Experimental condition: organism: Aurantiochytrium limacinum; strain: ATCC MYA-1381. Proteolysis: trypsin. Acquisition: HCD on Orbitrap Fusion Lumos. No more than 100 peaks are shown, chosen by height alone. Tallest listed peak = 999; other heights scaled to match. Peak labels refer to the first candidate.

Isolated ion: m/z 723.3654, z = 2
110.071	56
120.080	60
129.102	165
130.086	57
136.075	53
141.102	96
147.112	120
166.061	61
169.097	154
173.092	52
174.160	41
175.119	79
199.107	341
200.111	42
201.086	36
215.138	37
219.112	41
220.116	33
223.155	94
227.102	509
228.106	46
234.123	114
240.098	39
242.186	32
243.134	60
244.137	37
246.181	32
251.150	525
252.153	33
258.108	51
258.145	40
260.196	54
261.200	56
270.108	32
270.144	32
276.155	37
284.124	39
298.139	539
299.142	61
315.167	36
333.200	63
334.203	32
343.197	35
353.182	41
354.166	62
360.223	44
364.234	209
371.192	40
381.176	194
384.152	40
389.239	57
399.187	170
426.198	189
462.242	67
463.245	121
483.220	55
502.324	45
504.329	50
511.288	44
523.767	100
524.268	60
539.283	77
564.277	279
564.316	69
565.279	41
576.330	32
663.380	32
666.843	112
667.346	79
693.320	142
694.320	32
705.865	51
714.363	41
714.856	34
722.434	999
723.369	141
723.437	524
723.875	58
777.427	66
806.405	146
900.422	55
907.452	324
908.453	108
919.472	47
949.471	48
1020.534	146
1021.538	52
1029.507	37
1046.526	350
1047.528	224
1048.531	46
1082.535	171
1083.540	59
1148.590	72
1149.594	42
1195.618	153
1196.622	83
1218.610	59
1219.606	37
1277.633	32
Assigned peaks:
| m/z | ion |
|---|---|
| 175.119 | y1 |
| 564.277 | y4 |
| 693.320 | y5 |
| 806.405 | y6 |
| 907.452 | y7 |
| 1020.534 | y8 |
| 1148.590 | y9 |
| 1277.633 | y10 |
| 169.097 | b2 |
| 298.139 | b3 |
| 426.198 | b4 |
| 539.283 | b5 |
| 141.102 | a2 |
| 270.144 | a3 |
| 511.288 | a5 |
| 714.363 | precursor-18^2 |
| 714.856 | precursor-17^2 |
| 723.369 | precursor^2 |
| 343.197 | int. QLT |
| 353.182 | int. EQL-18 |
| 371.192 | int. EQL |
| 136.075 | Imm-Y |
| 299.142 | b3 M+1 |
| 565.279 | y4 M+1 |
| 694.320 | y5 M+1 |
| 723.875 | precursor^2 M+1 |
| 908.453 | y7 M+1 |
| 1021.538 | y8 M+1 |
| 1149.594 | y9 M+1 |
Possible identities:
- PAEQLTLEPYER 99%
PTMs: none | Formula: C64H100N16O22 | Matched intensity: 29% | Bonds covered: 8 of 11 | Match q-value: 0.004 | Measured neutral mass: 1444.716 Da | Order not shown by the fragments: P1-A2, P9-E11